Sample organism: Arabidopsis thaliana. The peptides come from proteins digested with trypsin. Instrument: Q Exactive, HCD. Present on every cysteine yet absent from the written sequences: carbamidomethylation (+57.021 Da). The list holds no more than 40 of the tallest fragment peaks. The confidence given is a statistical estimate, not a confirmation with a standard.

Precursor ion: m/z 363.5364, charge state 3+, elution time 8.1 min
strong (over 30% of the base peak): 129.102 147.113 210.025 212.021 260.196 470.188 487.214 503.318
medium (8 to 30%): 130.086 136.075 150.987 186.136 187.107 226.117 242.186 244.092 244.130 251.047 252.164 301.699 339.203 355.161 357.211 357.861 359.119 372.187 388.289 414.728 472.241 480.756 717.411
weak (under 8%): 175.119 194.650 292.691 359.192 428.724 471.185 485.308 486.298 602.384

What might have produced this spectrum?
KNEDVDKLK (99%)

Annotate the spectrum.
y1: 147.113
y2: 260.196
y3: 388.289
y3^2+: 194.650
y4: 503.318
y4^2+: 252.164
y5: 602.384
y5^2+: 301.699
y6: 717.411
y8^2+: 480.756
b3: 372.187
b4: 487.214
y1-18: 129.102
y1-17: 130.086
y2-18: 242.186
y3-17^2+: 186.136
y4-18: 485.308
y4-17: 486.298
y5-18^2+: 292.691
y7-18^2+: 414.728
y8-17^2+: 472.241
b2-17: 226.117
b3-17: 355.161
b4-17: 470.188
precursor-17^3+: 357.861
int(NE): 244.092
int(DK): 244.130
int(DKL): 357.211
int(NED): 359.119

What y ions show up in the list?
y1, y2, y3, y4, y5, y6 and y8.

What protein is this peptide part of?
Light-harvesting complex-like protein 3 isotype 1, chloroplastic (LIL3.1, Q9SYX1), residues 224 to 232 (other genes whose proteins hold it: 2).

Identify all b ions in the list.
b3 and b4.

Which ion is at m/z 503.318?
m/z 503.318 is assigned as y4, that is, the last 4 residues (DKLK), charge 1+.